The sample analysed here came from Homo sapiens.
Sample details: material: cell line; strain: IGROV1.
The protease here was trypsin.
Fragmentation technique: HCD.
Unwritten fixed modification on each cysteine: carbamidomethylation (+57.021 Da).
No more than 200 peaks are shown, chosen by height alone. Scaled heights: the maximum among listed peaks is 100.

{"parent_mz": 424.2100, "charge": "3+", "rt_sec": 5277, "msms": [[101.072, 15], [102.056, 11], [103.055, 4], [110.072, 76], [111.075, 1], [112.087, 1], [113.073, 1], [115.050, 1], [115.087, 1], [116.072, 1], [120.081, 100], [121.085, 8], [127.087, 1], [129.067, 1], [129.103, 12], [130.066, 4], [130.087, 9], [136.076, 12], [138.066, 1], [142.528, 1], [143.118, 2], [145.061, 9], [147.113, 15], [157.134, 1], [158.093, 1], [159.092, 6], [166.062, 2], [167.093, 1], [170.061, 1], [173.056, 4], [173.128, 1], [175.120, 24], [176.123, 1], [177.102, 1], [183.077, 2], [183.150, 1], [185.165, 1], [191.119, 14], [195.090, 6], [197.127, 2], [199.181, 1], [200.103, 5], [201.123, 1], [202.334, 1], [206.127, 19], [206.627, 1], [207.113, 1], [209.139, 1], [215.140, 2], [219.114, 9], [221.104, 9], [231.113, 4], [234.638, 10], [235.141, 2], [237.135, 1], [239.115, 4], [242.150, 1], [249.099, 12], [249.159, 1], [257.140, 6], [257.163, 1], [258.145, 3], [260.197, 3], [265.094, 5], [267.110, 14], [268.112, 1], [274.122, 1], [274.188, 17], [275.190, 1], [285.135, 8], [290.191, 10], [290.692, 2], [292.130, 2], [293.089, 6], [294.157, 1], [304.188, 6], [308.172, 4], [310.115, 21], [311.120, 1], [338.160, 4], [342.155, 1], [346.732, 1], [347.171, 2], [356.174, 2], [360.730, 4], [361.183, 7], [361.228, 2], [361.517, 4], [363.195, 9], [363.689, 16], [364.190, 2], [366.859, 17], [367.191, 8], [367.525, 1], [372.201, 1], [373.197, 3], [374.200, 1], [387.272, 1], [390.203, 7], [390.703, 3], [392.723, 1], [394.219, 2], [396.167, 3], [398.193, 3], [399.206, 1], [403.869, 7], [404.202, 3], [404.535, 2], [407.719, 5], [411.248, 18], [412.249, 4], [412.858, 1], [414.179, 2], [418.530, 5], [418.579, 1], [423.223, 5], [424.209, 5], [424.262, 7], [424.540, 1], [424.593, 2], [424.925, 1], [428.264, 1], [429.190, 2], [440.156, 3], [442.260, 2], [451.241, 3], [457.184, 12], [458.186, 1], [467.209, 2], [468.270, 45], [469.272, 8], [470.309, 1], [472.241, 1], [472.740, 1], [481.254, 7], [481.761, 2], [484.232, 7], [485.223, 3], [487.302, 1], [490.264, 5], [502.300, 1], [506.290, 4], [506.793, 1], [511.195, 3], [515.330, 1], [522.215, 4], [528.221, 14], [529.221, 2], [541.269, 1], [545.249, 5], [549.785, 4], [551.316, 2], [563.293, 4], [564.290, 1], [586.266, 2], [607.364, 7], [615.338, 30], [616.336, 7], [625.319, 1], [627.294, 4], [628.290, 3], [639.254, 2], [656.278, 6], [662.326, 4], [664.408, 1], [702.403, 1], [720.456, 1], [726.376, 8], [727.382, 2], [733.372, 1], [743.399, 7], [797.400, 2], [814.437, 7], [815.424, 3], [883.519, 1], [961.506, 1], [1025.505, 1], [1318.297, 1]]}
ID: (carb)-EHFAQFGHVR [0.99]
Theoretical neutral mass: 1269.6003 Da | Precursor mass error: +6.2 ppm | Organism: Homo sapiens | Precursor neutral mass: 1269.608 Da | Residues the ladder does not order: none
Fragment assignments: 175.120 y1 | 274.188 y2 | 411.248 y3 | 206.127 y3^2 | 468.270 y4 | 234.638 y4^2 | 615.338 y5 | 308.172 y5^2 | 743.399 y6 | 372.201 y6^2 | 814.437 y7 | 407.719 y7^2 | 961.506 y8 | 481.254 y8^2 | 549.785 y9^2 | 366.859 y9^3 | 173.056 b1 | 310.115 b2 | 457.184 b3 | 528.221 b4 | 656.278 b5 | 158.093 y1-NH3 | 257.163 y2-NH3 | 394.219 y3-NH3 | 451.241 y4-NH3 | 726.376 y6-NH3 | 363.689 y6-NH3^2 | 399.206 y7-NH3^2 | 472.740 y8-NH3^2 | 541.269 y9-NH3^2 | 639.254 b5-NH3 | 145.061 a1 | 429.190 a3 | 628.290 a5 | 418.530 p-NH3^3 | 424.209 p^3 | 167.093 GH-CO internal | 191.119 FA-CO internal | 195.090 GH internal | 200.103 AQ internal | 209.139 HV-CO internal | 219.114 FA internal | 237.135 HV internal | 257.140 HF-CO internal | 285.135 HF internal | 294.157 GHV internal | 342.155 FGH internal | 347.171 FAQ internal | 356.174 HFA internal | 484.232 HFAQ internal | 101.072 Q immonium | 102.056 E immonium | 110.072 H immonium | 112.087 R-NH3 immonium | 120.081 F immonium | 111.075 H immonium isotope | 121.085 F immonium isotope | 176.123 y1 isotope | 206.627 y3^2 isotope | 235.141 y4^2 isotope | 275.190 y2 isotope | 311.120 b2 isotope | 364.190 y6-NH3^2 isotope | 367.191 y9^3 isotope | 367.525 y9^3 2nd isotope | 412.249 y3 isotope | 424.540 p^3 isotope | 458.186 b3 isotope | 469.272 y4 isotope | 529.221 b4 isotope | 616.336 y5 isotope | 727.382 y6-NH3 isotope